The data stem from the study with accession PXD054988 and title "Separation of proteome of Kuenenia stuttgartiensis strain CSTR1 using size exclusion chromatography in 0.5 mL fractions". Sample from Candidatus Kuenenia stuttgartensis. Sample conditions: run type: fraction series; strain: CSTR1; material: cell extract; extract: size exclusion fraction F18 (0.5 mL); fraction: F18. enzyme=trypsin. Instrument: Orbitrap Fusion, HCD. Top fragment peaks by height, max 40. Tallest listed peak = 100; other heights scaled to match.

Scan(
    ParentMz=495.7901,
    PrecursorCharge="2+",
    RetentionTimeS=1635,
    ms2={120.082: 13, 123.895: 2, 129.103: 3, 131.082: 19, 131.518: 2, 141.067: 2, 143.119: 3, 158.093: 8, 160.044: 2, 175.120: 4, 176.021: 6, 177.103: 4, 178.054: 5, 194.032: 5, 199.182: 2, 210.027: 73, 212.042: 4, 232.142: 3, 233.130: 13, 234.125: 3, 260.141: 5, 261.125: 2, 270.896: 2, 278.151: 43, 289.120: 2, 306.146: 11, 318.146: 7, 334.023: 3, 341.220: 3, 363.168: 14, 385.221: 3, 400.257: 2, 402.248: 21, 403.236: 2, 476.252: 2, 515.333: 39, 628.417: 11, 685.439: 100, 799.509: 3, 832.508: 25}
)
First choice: (cam)-TFGIIGLGR
P(correct): 85%
Mods: carbamidomethylation on the N-terminus
Calculated monoisotopic mass: 989.5658 Da
Error: -0.2 ppm
Intensity explained: 67%
Cleavages seen: 7 of 8
Protein match: D-3-phosphoglycerate dehydrogenase (serA, Q1PZY1)
Residues: 150-158
Protein's organism: Kuenenia stuttgartiensis
Stretches of unproven order: G6-L7
Explained peaks: 175.120: y(1); 232.142: y(2); 402.248: y(4); 515.333: y(5); 628.417: y(6); 685.439: y(7); 832.508: y(8); 306.146: b(2); 363.168: b(3); 476.252: b(4); 158.093: y(1)-NH3; 385.221: y(4)-NH3; 131.082: a(1); 278.151: a(2); 341.220: internal GIIG; 120.082: F immonium